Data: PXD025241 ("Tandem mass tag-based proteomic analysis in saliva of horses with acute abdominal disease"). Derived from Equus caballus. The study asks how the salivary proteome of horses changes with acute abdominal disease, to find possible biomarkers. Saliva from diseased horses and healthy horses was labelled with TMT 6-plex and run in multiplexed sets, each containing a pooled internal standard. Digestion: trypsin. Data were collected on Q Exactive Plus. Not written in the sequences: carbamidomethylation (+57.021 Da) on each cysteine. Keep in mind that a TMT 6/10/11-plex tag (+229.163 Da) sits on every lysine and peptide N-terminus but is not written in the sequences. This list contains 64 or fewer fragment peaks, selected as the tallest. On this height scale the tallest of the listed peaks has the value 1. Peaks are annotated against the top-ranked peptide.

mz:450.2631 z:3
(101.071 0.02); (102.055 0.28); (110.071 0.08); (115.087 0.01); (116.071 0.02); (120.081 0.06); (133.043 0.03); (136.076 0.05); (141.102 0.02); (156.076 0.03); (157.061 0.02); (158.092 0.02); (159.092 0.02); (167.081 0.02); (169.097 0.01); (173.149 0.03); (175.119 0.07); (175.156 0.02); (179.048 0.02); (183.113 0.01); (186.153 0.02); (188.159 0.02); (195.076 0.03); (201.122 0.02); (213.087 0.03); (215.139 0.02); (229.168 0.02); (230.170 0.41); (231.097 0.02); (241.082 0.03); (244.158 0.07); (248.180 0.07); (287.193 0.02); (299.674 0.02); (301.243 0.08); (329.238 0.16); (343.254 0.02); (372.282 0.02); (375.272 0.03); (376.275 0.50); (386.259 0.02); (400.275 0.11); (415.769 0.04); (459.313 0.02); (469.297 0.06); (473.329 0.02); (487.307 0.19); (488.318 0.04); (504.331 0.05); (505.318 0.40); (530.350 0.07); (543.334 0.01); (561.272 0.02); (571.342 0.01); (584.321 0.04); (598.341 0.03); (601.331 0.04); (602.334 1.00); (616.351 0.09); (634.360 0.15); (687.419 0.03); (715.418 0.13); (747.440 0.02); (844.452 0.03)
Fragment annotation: y1 376.275, y2 505.318, y3 634.360, y4 747.440, b1 329.238, b2 400.275, b3 487.307, b4 602.334, b5 715.418, y2-18^2 244.158, y3-18 616.351, b3-18 469.297, b4-18 584.321, a1 301.243, a2 372.282, a3 459.313, a5 687.419, imm. E 102.055, cleaved tag 230.170
Peptide candidates: {"VASDLEEK": "firm, 99%"}
Calculated mass: 1347.7651 Da | Mass error: +1.7 ppm | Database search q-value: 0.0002 | Source protein: Lipocalin/cytosolic fatty-acid binding domain-containing protein (A0A3Q2I444) | Organism: Equus caballus | Neutral mass: 1347.767 Da